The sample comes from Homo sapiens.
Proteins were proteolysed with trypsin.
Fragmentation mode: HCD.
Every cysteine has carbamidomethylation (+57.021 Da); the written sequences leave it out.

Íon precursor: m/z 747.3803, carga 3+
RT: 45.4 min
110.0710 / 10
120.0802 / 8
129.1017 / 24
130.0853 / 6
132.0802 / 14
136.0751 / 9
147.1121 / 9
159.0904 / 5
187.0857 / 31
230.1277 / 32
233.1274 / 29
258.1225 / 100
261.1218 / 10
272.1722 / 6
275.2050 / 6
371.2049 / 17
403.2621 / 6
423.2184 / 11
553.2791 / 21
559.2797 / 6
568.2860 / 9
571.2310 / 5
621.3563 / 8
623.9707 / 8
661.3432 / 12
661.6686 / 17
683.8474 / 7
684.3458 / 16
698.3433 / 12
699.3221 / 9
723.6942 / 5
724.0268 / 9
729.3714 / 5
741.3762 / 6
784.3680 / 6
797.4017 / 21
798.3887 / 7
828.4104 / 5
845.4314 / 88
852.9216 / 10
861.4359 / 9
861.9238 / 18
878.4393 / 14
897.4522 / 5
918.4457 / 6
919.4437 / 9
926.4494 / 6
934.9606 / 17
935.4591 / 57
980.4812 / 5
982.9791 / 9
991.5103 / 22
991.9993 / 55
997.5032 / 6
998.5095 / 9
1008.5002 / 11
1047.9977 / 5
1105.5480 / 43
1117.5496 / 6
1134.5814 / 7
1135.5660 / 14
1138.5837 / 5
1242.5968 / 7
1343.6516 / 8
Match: AWLFQ[Deamidated]HLTHPYPSEEQKK
How sure: highly likely, 90%
Formula: C105H150N26O29
Theoretical neutral mass: 2239.1062 Da
Precursor mass error: +5.7 ppm
Share of listed intensity explained: 80%
Backbone bonds with an ion: 15 of 17
Neutral mass: 2239.119 Da
Order taken from the database: P12-S13
Explained peaks:
110.0710  Imm-H
120.0802  Imm-F
129.1017  y1-18
130.0853  y1-17
136.0751  Imm-Y
147.1121  y1
159.0904  Imm-W
230.1277  a2
233.1274  internal PY-28
258.1225  b2
261.1218  internal PY
275.2050  y2
371.2049  b3
403.2621  y3
423.2184  y7(2+)
553.2791  y9(2+)
559.2797  b9-18(2+)
568.2860  b9(2+)
571.2310  internal PSEEQ
623.9707  y15(3+)
661.3432  y5
661.6686  y16(3+)
698.3433  b11(2+)
723.6942  y17(3+)
724.0268  y17(3+) M+1
741.3762  precursor-18(3+)
784.3680  b6
797.4017  y13(2+)
828.4104  y7-17
845.4314  y7
852.9216  y14-18(2+)
861.9238  y14(2+)
897.4522  b7
919.4437  b15(2+)
926.4494  y15-18(2+)
935.4591  y15(2+)
980.4812  b8-18
982.9791  y16-18(2+)
991.9993  y16(2+)
998.5095  b8
1008.5002  y8
1105.5480  y9
1117.5496  b9-18
1135.5660  b9
1242.5968  y10
1343.6516  y11